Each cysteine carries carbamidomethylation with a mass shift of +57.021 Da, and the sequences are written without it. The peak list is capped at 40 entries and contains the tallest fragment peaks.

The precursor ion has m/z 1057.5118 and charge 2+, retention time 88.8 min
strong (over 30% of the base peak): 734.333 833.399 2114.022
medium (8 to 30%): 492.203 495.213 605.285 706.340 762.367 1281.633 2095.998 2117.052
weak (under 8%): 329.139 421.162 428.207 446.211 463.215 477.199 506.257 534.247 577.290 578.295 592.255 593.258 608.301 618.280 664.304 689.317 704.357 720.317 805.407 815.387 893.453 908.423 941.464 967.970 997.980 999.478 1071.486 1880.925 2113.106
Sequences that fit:
1. AAADYLEVPLYHYLGGFNT (prob. 0.99)
Modifications: none; Molecular formula: C100H140N22O29; Precursor mass error: -3.1 ppm; Backbone bonds with an ion: 11 of 18; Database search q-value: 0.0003; Observed mass: 2113.009 Da
What each peak is:
- 495.213: y5
- 608.301: y6
- 908.423: y8
- 1071.486: y9
- 1281.633: y11
- 893.453: y15++
- 329.139: b4
- 492.203: b5
- 605.285: b6
- 734.333: b7
- 833.399: b8
- 1880.925: b17
- 997.980: b18++
- 815.387: b8-H2O
- 706.340: a7
- 805.407: a8
- 2114.022: p
- 463.215: int ADYL

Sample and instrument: Digest: trypsin.